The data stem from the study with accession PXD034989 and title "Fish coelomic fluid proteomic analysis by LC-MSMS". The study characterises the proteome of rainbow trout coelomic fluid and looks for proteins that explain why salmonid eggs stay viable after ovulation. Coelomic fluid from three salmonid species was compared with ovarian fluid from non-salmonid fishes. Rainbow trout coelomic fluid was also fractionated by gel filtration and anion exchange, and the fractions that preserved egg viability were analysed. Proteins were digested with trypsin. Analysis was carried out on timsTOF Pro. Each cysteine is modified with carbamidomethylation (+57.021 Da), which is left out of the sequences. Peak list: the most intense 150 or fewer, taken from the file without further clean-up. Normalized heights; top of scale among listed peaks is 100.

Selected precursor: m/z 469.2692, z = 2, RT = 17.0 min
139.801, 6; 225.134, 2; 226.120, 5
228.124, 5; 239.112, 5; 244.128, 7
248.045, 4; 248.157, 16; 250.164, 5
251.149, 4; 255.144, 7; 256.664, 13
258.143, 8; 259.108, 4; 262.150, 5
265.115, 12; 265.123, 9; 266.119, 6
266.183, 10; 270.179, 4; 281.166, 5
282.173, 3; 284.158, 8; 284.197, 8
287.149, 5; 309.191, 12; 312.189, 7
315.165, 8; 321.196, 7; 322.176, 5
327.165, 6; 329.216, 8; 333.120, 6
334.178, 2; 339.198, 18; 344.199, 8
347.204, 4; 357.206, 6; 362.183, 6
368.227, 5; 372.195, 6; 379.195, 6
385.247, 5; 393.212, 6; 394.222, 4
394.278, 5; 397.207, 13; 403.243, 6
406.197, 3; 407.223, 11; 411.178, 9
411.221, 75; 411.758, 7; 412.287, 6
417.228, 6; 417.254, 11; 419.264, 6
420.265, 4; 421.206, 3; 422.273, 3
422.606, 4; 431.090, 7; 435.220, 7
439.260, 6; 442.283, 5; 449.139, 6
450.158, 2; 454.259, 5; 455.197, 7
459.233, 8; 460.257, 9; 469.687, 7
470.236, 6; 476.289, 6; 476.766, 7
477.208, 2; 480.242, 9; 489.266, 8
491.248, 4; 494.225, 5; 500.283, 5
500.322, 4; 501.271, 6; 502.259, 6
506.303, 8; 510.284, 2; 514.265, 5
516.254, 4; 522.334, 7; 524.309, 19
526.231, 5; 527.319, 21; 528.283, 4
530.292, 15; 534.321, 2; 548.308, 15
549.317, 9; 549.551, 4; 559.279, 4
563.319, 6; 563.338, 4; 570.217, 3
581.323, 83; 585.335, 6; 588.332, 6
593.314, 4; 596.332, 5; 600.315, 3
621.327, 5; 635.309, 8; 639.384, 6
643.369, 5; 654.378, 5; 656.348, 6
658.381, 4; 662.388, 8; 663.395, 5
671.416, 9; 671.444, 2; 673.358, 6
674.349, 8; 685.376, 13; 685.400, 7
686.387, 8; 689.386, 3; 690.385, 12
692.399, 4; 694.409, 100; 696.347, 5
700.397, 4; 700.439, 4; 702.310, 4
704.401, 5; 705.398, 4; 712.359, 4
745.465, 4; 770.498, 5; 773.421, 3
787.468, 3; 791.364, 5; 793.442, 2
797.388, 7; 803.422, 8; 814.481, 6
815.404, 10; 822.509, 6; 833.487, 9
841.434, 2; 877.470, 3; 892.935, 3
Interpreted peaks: 248.16 [y2 +TK], 411.22 [y3 +Y], 524.31 [y4 +I], 581.32 [y5 +G], 694.41 [y6 +L], 822.51 [y7 +K], 411.76 [y7(2+)], 244.13 [b2 +DK], 357.21 [b3 +L], 527.32 [b5 +GI], 690.39 [b6 +Y], 393.21 [y3-18], 506.30 [y4-18], 563.32 [y5-18], 403.24 [y7-17(2+)], 226.12 [b2-18], 339.20 [b3-18], 397.21 [b4-17], 510.28 [b5-17], 673.36 [b6-17], 773.42 [b7-18], 329.22 [a3], 662.39 [a6], 460.26 [parent-18(2+)], 265.12 [internal YT], 284.20 [internal LGI], 412.29 [internal KLGI], 435.22 [internal GIYT], 663.40 [a6 M+1]
Possible identities: {"DKLGIYTK": "99%"}
Modified residues: none
Molecular formula: C43H72N10O13
Theoretical neutral mass: 936.5280 Da
Share of listed intensity explained: 41%
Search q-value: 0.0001
Order taken from the database: T7-K8